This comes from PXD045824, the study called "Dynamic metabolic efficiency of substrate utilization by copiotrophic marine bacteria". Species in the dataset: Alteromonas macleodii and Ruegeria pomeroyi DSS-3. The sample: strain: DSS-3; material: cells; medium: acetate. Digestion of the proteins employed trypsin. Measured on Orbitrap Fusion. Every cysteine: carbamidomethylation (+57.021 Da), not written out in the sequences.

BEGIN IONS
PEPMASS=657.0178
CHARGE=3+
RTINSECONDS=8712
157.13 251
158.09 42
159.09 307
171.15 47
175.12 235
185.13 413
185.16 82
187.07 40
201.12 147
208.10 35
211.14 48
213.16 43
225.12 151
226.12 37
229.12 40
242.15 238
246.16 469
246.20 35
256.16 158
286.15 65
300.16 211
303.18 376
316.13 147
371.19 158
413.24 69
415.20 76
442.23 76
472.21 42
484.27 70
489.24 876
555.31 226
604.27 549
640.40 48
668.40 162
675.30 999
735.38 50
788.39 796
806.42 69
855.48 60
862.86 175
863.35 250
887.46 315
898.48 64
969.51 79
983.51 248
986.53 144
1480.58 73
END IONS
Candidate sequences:
#1 LAALDALWEVVLADGEQR [confident]
Mods: none
Elemental formula: C88H141N23O28
Monoisotopic mass: 1968.0316 Da
Explained intensity: 76%
Bond coverage: 13 of 17
Neutral mass: 1968.032 Da
Order taken from the database: L1-A2, L4-D5, W8-E9, G15-E16
Explained peaks: y1 175.12, y2 303.18, y4 489.24, y5 604.27, y6 675.30, y7 788.39, y8 887.46, y9 986.53, b2 185.13, b3 256.16, b5 484.27, b6 555.31, b7 668.40, y1-NH3 158.09, y2-NH3 286.15, y3-NH3 415.20, y4-NH3 472.21, a2 157.13, a7 640.40, int(VL-CO) 185.16, int(DA) 187.07, int(LD-CO) 201.12, int(VL) 213.16, int(LD) 229.12, int(ALD) 300.16, int(WE) 316.13, int(AALD) 371.19, int(LDAL) 413.24, immonium W 159.09